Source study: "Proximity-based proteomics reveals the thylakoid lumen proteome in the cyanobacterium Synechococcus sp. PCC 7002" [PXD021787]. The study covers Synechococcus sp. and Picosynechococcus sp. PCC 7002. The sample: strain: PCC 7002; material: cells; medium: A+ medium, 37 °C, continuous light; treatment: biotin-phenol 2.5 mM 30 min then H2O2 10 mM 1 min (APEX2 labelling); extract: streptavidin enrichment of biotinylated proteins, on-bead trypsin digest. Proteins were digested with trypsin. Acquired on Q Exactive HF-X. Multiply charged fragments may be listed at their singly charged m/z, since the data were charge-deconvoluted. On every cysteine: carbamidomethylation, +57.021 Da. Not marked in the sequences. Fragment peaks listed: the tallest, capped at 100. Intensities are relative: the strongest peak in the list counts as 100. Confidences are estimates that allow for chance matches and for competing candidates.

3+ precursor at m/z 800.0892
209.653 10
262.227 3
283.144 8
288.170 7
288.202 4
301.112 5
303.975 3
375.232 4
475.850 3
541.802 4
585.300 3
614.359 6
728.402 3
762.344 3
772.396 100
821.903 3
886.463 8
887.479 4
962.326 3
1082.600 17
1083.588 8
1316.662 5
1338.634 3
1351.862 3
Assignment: YKDHLVNLDAFPVGTNPTQIR
P(correct): 0.90
Not ruled out: none
Mass error: +0.7 ppm | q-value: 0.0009
Labelled peaks: 1082.600 is y10; 886.463 is y8; 614.359 is y5; 1316.662 is b11; 288.202 is y2; 541.802 is y10++; 728.402 is y6; 585.300 is b10++